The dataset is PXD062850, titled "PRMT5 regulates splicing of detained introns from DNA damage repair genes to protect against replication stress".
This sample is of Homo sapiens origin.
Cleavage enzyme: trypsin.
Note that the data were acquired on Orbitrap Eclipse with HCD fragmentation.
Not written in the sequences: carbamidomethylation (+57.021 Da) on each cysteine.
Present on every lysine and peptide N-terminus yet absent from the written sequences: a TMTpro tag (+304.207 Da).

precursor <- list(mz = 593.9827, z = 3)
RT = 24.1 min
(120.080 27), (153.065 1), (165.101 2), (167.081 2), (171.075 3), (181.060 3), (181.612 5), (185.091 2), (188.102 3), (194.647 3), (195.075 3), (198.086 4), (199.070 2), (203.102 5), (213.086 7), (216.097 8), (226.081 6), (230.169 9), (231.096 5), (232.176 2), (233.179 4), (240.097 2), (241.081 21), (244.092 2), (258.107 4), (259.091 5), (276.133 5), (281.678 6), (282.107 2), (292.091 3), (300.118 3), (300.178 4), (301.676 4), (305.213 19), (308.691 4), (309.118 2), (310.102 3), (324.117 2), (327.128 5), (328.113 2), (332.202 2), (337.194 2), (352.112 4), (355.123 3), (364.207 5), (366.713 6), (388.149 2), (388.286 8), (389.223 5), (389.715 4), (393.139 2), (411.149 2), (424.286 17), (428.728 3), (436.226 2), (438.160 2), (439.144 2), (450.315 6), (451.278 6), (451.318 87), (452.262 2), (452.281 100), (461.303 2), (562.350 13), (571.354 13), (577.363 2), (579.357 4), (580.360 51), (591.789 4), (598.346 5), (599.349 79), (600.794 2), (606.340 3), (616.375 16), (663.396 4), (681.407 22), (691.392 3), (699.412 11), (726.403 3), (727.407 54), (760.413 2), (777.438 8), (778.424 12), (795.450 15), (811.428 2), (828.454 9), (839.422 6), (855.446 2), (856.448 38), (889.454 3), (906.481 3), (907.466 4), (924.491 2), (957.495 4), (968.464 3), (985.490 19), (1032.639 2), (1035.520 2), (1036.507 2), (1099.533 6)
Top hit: FFQEENTEK
Estimated probability: 0.99
Mods: only the fixed ones; Calculated mass: 1778.9336 Da; Precursor error: -4.1 ppm; Explained intensity: 80%; Bond coverage: 8 of 8; Protein: 26S proteasome non-ATPase regulatory subunit 12 (PSMD12, O00232); Position in protein: 213-221; Species: Homo sapiens
Fragment ions: 120.080 (imm. F), 188.102 (internal NT-CO), 198.086 (internal NT-H2O), 203.102 (internal TE-CO), 213.086 (internal TE-H2O), 216.097 (internal NT), 226.081 (internal EN-H2O), 231.096 (internal TE), 240.097 (internal QE-H2O), 241.081 (internal EE-H2O), 244.092 (internal EN), 258.107 (internal QE), 259.091 (internal EE), 276.133 (internal FQ), 281.678 (y2-H2O^2), 305.213 (tag ion), 332.202 (y3-H2O^2), 389.223 (y4-H2O^2), 389.715 (y4-NH3^2), 424.286 (a1), 451.318 (y1), 452.281 (b1), 562.350 (y2-H2O), 571.354 (a2), 580.360 (y2), 599.349 (b2), 663.396 (y3-H2O), 681.407 (y3), 699.412 (a3), 727.407 (b3), 777.438 (y4-H2O), 778.424 (y4-NH3), 795.450 (y4), 828.454 (a4), 839.422 (b4-NH3), 856.448 (b4), 906.481 (y5-H2O), 907.466 (y5-NH3), 924.491 (y5), 957.495 (a5), 968.464 (b5-NH3), 985.490 (b5), 1035.520 (y6-H2O), 1036.507 (y6-NH3), 1099.533 (b6)